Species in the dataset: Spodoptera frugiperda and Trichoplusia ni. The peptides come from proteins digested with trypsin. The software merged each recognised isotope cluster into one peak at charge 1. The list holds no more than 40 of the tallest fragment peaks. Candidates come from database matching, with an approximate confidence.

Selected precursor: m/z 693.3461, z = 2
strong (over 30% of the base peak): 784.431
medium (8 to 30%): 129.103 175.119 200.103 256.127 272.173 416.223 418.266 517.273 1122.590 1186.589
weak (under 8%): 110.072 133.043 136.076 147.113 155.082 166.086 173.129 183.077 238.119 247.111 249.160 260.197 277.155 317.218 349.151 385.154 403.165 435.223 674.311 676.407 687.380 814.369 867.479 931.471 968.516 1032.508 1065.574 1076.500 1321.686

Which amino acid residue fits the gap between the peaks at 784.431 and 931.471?
A difference of 147.040 is observed; it matches methionine (M) with oxidation, residue mass 147.035.

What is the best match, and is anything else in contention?
AQGPTM(+15.99)PGLTPSGR
ID confidence: 99%
Competing matches: n/a

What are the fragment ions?
155.082 [internal-GP], 175.119 [y1], 183.077 [b2-NH3], 200.103 [b2], 403.165 [internal-GPTM(+15.99)], 416.223 [y4], 517.273 [y5], 687.380 [y7], 784.431 [y8], 931.471 [y9], 968.516 [y10-CH4SO], 1032.508 [y10], 1065.574 [y11-CH4SO], 1122.590 [y12-CH4SO], 1186.589 [y12]

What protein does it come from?
SFRICE_008001 (SFRICE_008001, A0A2H1WHQ3, Spodoptera frugiperda), residues 524 to 537; the same sequence is also encoded elsewhere (other genes: 2).

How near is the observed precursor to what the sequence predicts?
The expected m/z is 693.3457, making the error +0.5 ppm.